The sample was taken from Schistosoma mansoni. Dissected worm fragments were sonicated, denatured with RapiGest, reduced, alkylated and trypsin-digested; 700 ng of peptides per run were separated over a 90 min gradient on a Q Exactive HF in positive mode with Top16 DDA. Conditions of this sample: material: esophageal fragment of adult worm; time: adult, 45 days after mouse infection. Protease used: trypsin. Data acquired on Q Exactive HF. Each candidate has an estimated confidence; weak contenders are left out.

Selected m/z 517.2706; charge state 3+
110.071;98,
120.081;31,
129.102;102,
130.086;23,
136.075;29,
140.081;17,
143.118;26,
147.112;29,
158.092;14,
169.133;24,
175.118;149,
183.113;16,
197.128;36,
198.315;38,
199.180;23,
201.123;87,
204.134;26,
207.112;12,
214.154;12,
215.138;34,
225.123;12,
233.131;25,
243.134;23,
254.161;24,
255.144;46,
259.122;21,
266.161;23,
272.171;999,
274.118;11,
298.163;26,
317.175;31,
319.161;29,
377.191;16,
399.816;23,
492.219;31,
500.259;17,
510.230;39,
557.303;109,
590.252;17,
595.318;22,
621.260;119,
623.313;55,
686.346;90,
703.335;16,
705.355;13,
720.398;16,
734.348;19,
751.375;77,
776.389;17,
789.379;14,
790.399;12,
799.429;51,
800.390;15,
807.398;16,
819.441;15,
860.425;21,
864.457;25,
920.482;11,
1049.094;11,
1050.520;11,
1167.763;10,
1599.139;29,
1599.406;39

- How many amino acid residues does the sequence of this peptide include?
  13 residues in total.

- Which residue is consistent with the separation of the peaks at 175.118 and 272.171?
  Difference 97.053, in line with proline (P) (residue mass 97.053).

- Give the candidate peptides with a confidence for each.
  HKDEIQLEGIDPR
P(correct): 99%

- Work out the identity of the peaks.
  175.118 = y1, 272.171 = y2, 557.303 = y5, 686.346 = y6, 799.429 = y7, 266.161 = b2, 510.230 = b4, 623.313 = b5, 751.375 = b6, 864.457 = b7, 1050.520 = b9, 158.092 = y1-NH3, 254.161 = y2-H2O, 255.144 = y2-NH3, 492.219 = b4-H2O, 734.348 = b6-NH3, 595.318 = a5, 215.138 = int. EI-CO, 225.123 = int. EI-H2O, 243.134 = int. EI, 110.071 = Imm-H